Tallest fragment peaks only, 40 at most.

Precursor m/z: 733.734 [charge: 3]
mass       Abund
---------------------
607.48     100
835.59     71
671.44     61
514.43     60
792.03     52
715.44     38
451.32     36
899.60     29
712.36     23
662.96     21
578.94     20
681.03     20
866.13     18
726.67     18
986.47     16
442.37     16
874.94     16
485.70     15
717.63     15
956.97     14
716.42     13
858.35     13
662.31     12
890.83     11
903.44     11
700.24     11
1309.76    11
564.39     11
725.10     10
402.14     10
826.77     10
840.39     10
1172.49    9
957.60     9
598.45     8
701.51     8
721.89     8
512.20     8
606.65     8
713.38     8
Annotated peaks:
451.32	y1
442.37	y2^2
514.43	y4^2
578.94	y5^2
607.48	y6^2
671.44	y7^2
792.03	y9^2
835.59	y10^2
899.60	y11^2
956.97	y12^2
662.31	y13^3
700.24	y15^3
402.14	b5
858.35	b9
986.47	b10
1172.49	b12
874.94	b15^2
512.20	b6-H2O
712.36	b8-H2O
840.39	b9-H2O
866.13	b15-H2O^2
713.38	b8-H2O+i
Candidate: TGGADQSLQQGEGSK(+304.21)K(+304.21)
Match probability: 0.99
Intensity explained: 71% | Bonds covered: 12 of 15 | From protein: Signal recognition particle 19 kDa protein (SRP19, P09132) | Neutral mass: 2198.180 Da | Order taken from the database: L8-Q9, G13-S14

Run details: Source species: Homo sapiens. Recorded for this sample: strain: HEK293; material: streptavidin pulldown of cell lysate; extract: biotinylated proteins (BASU proximity labelling, streptavidin enrichment); mixed conditions: ZIKV sfRNA-BoxB or control RNA motif, Zika virus or mock infection. The proteins had been digested by trypsin. Fragment spectra were generated by CID and measured on Q Exactive HF. The fragment scans are low resolution (about ±0.5 m/z).